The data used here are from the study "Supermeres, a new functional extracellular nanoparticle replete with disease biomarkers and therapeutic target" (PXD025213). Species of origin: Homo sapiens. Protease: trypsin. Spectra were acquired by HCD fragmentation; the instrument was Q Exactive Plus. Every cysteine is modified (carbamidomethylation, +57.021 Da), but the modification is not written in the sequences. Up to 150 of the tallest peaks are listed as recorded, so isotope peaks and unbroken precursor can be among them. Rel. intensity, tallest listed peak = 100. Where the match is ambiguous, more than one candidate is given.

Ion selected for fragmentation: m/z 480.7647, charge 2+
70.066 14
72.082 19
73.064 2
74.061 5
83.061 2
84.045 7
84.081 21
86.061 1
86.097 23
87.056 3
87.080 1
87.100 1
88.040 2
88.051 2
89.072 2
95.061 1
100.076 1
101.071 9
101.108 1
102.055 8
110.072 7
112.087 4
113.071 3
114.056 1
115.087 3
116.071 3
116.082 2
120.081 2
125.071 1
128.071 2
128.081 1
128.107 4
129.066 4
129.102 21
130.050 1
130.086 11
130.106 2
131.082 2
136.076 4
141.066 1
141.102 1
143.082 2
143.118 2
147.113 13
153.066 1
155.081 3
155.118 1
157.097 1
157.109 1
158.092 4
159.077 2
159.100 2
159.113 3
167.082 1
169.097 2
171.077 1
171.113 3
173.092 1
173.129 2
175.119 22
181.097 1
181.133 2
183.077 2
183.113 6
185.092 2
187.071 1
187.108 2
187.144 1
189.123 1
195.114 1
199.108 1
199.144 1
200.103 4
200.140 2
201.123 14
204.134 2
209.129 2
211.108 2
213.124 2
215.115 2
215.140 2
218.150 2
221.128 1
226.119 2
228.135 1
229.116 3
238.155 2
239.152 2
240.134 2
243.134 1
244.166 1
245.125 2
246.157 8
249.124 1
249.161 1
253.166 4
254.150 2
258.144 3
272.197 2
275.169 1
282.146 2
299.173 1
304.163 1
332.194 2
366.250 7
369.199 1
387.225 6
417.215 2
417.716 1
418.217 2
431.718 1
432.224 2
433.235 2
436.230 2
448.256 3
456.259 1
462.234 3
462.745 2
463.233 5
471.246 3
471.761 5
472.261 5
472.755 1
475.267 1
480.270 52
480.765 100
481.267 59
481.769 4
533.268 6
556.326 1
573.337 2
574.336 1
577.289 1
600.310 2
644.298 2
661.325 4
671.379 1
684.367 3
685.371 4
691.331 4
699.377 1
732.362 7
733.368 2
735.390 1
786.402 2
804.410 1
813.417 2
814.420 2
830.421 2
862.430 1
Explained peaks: 175.12: y1, 448.26: y4, 577.29: y5, 691.33: y6, 600.31: b5, 699.38: b6, 786.40: b7, 157.11: y1-H2O, 158.09: y1-NH3, 245.13: y2-NH3, 830.42: y7-NH3, 253.17: b2-NH3, 671.38: a6, 471.76: precursor-H2O²⁺, 480.77: precursor²⁺, 72.08: V immonium, 84.05: E-H2O immonium, 86.10: L/I immonium, 87.06: N immonium, 102.06: E immonium, 112.09: R-NH3 immonium, 87.10: L/I immonium 13C, 472.26: precursor-H2O²⁺ 13C, 481.27: precursor²⁺ 13C, 481.77: precursor²⁺ 13C2
Leading candidate: IRNESVSR - highly likely
PTMs: none | Molecular formula: C38H69N15O14 | Monoisotopic mass: 959.5148 Da | Precursor mass error: +0.0 ppm | Matched intensity: 41% | Bond coverage: 6 of 7 | Protein match: Xylulose kinase (XYLB, O75191) | Residues: 346-353 | Protein's organism: Homo sapiens | Stretches of unproven order: I1-R2